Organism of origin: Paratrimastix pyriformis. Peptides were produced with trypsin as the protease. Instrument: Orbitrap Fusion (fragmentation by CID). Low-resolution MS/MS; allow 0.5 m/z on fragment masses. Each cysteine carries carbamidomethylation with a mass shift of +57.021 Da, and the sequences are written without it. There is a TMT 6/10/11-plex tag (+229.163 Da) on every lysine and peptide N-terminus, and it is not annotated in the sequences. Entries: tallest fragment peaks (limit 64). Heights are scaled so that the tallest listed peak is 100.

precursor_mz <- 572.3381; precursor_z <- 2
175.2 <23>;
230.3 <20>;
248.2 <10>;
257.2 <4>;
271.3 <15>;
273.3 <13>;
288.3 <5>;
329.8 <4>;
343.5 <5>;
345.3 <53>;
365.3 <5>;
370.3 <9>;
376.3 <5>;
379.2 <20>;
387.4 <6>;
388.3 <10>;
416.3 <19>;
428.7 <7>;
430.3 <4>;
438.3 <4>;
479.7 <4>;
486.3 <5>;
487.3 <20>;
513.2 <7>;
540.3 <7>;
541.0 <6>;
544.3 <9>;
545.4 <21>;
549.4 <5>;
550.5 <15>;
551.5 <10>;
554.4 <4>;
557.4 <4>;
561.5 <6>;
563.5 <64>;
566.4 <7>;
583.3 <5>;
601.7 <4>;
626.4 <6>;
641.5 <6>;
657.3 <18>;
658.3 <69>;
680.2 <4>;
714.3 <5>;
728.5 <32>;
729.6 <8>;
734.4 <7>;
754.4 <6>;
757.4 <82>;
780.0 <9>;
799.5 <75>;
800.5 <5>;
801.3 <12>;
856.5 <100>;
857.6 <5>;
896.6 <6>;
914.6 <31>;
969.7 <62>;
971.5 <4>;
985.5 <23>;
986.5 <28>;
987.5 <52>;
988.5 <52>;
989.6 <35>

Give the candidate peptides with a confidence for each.
DAAGNVVIR
ID confidence: very strong
Close rivals: nothing close

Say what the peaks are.
y1 at 175.2, y2 at 288.3, y3 at 387.4, y4 at 486.3, y6 at 657.3, y7 at 728.5, y8 at 799.5, b1 at 345.3, b2 at 416.3, b3 at 487.3, b4 at 544.3, b5 at 658.3, b6 at 757.4, b7 at 856.5, b8 at 969.7, y3-NH3 at 370.3, y5-NH3 at 583.3, a2 at 388.3, parent-H2O++ at 563.5, y7 iso1 at 729.6, y8 iso1 at 800.5, b7 iso1 at 857.6

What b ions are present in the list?
b1, b2, b3, b4, b5, b6, b7 and b8.

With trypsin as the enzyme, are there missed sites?
None.